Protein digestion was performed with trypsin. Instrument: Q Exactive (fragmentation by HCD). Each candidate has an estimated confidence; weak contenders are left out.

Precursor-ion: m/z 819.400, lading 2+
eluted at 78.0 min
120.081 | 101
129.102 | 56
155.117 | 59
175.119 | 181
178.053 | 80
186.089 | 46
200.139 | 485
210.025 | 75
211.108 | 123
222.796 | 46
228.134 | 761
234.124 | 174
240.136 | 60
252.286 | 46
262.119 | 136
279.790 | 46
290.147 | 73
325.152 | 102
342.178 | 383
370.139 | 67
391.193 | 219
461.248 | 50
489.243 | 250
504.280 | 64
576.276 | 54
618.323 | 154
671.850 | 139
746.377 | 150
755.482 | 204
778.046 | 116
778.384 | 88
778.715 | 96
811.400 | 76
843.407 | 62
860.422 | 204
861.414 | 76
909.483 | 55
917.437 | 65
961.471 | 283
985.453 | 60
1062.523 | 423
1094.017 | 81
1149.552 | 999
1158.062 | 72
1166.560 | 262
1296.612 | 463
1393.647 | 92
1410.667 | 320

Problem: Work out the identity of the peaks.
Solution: immonium F at 120.081, y1 at 175.119, a2 at 200.139, b2-NH3 at 211.108, b2 at 228.134, internal NF-CO at 234.124, internal NF at 262.119, y2 at 290.147, b3-NH3 at 325.152, b3 at 342.178, y3 at 391.193, b4 at 489.243, y4 at 504.280, b5 at 576.276, y5 at 618.323, y6 at 746.377, b7 at 778.384, y7-NH3 at 843.407, y7 at 860.422, y8 at 961.471, y9 at 1062.523, y10 at 1149.552, y11 at 1296.612, y12-NH3 at 1393.647, y12 at 1410.667

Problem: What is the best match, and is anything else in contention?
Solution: {"NLNFSTTNQNLTDR": "99%"}

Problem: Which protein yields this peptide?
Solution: Multiple RNA-binding domain-containing protein 1 (MRD1, Q06106), residues 669 to 682.

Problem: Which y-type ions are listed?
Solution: y1, y2, y3, y4, y5, y6, y7, y8, y9, y10, y11 and y12.

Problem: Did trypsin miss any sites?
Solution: No missed sites.